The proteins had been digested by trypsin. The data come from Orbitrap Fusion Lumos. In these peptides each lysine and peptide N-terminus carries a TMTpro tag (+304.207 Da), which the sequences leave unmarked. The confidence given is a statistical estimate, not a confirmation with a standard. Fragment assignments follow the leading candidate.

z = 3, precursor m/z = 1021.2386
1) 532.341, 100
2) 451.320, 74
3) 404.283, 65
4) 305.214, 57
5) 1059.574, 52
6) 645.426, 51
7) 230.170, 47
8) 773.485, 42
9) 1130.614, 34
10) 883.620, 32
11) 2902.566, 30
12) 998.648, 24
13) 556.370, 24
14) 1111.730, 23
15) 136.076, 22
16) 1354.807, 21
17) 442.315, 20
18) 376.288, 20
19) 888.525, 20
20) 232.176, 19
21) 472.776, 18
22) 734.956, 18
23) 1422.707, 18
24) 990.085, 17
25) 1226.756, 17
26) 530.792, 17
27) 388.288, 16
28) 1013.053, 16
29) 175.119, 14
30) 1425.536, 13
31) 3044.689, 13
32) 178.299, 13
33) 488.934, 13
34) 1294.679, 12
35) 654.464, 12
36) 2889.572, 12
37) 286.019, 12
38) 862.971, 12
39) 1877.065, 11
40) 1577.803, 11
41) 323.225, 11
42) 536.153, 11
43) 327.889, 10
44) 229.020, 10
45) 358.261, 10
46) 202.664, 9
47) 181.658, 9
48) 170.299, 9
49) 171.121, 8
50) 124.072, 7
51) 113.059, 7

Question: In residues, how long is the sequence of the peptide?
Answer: 19 amino acid residues.

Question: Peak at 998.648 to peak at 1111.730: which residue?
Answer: The two peaks differ by 113.082; this matches leucine or isoleucine (L/I), residue mass 113.084.

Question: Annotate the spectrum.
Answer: 451.320 (y1) | 883.620 (y2) | 442.315 (y2++) | 998.648 (y3) | 1111.730 (y4) | 556.370 (y4++) | 1226.756 (y5) | 1354.807 (y6) | 404.283 (b1) | 532.341 (b2) | 645.426 (b3) | 773.485 (b4) | 1059.574 (b7) | 1130.614 (b8) | 1422.707 (b10) | 376.288 (a1) | 136.076 (immonium Y) | 305.214 (tag ion)

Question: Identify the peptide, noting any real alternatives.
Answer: {"VQLQNGDAYEATIQDIDKK": 0.99}

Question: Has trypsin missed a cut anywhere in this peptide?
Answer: Yes; the enzyme missed 1, after K18.